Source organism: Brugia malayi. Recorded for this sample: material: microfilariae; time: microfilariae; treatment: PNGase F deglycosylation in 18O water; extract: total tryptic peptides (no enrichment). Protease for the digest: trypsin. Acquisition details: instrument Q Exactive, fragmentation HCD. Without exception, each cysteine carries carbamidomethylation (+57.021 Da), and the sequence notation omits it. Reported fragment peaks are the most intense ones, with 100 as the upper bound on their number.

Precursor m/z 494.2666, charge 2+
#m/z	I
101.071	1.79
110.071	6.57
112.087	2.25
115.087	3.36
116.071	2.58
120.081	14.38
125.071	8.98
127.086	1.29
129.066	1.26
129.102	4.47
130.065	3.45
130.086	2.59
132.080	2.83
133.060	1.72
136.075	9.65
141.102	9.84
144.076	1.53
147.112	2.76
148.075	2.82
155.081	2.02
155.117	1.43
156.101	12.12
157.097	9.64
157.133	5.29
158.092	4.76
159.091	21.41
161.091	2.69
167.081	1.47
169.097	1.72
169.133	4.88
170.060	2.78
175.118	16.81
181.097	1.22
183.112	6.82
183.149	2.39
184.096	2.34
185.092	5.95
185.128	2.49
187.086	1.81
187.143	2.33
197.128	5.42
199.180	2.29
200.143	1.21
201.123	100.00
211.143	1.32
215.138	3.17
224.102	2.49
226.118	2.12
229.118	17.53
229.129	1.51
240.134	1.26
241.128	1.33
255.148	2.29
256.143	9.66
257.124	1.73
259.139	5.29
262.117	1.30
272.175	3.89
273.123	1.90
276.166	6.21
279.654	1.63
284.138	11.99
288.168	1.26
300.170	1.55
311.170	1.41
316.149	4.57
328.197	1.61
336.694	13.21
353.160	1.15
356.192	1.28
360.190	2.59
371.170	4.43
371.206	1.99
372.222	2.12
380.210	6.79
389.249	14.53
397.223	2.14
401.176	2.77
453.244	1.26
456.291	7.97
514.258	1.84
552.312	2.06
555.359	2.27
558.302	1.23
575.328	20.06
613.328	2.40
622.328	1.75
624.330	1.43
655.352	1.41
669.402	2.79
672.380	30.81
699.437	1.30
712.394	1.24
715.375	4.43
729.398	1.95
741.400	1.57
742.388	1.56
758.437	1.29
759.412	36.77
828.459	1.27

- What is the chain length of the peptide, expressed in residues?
  Residue count: 8.

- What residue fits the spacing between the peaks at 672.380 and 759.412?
  The two peaks differ by 87.032; this matches serine (S), residue mass 87.032.

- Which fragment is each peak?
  {"175.12": "y1", "276.17": "y2", "389.25": "y3", "575.33": "y4", "288.17": "y4^2+", "672.38": "y5", "336.69": "y5^2+", "759.41": "y6", "380.21": "y6^2+", "229.12": "b2", "316.15": "b3", "158.09": "y1-NH3", "259.14": "y2-NH3", "372.22": "y3-NH3", "558.30": "y4-NH3", "279.65": "y4-NH3^2+", "655.35": "y5-NH3", "741.40": "y6-H2O", "742.39": "y6-NH3", "371.21": "y6-H2O^2+", "201.12": "a2", "157.10": "internal SP-CO", "167.08": "internal SP-H2O", "185.09": "internal SP", "187.14": "internal LT-CO", "197.13": "internal LT-H2O", "215.14": "internal LT", "256.14": "internal PW-CO", "272.18": "internal WL-CO", "284.14": "internal PW", "300.17": "internal WL", "353.16": "internal SPW-H2O", "371.17": "internal SPW", "397.22": "internal PWL", "112.09": "imm(R-NH3)", "159.09": "imm(W)"}

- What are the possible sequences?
  DISPWLTR
Confidence: firm, 99%
Other possibilities: nothing close

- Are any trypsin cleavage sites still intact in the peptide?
  No missed cleavages.